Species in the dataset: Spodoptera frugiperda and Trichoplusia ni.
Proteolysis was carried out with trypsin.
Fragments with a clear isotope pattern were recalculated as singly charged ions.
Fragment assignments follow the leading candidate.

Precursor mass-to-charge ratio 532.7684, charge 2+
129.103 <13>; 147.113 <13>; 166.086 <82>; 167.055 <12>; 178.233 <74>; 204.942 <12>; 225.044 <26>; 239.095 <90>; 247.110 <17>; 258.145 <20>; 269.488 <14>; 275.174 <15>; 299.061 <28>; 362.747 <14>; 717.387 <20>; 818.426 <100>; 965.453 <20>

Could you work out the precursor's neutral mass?
Computed: 1063.522 Da. Method: (m/z − 1.00728) × 2.

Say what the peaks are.
y1 +K	147.113
y2 +Q	275.174
y6	717.387
y7 +T	818.426
y8 +M[Oxidation]	965.453
b2 +VM[Oxidation]	247.110
y1-H2O	129.103
y2-NH3	258.145

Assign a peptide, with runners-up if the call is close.
VM[Oxidation]TEEAIQK, almost certain, 99%

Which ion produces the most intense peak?
m/z 818.426 is assigned as y7, that is, the last 7 residues (TEEAIQK), charge 1+.

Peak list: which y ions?
y1, y2, y6, y7 and y8.